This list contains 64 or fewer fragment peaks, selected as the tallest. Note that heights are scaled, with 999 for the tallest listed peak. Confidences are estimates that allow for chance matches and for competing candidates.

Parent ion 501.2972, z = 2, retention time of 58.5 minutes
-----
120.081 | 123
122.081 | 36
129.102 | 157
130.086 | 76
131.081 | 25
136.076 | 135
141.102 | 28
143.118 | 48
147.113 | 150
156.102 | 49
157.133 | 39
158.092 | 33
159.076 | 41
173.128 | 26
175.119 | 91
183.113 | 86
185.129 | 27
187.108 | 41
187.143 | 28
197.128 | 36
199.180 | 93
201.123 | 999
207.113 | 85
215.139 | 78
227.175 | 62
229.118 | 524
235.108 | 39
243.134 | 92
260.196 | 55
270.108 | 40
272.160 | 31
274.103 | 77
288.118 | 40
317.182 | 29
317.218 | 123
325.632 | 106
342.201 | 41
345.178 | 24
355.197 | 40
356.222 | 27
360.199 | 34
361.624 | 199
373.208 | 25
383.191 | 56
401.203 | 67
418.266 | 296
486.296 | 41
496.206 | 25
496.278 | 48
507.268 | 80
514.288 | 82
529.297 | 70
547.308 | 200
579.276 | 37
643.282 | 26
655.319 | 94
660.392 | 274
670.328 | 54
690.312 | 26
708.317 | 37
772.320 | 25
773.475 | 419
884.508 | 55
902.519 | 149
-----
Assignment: VELLETGIK
Confidence: 99%
Elemental formula: C45H80N10O15 | Monoisotopic mass: 1000.5805 Da | Share of listed intensity explained: 66% | Cleavages seen: 8 of 8 | Order not shown by the fragments: none
Ions assigned:
m/z 129.102: y1-18
m/z 130.086: y1-17
m/z 131.081: internal TG-28
m/z 147.113: y1
m/z 159.076: internal TG
m/z 199.180: internal LL-28
m/z 201.123: a2
m/z 215.139: internal EL-28
m/z 227.175: internal LL
m/z 229.118: b2
m/z 243.134: internal EL
m/z 260.196: y2
m/z 270.108: internal ETG-18
m/z 272.160: internal TGI
m/z 288.118: internal ETG
m/z 317.218: y3
m/z 342.201: b3
m/z 401.203: internal LETG
m/z 418.266: y4
m/z 529.297: y5-18
m/z 547.308: y5
m/z 660.392: y6
m/z 773.475: y7
m/z 884.508: y8-18
m/z 902.519: y8

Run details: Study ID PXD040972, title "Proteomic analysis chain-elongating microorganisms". Sample details: organism: Clostridium kluyveri-dominated enrichment culture; material: cell pellet; medium: mineral medium. Protein cleavage by trypsin. Instrument: Q Exactive, HCD.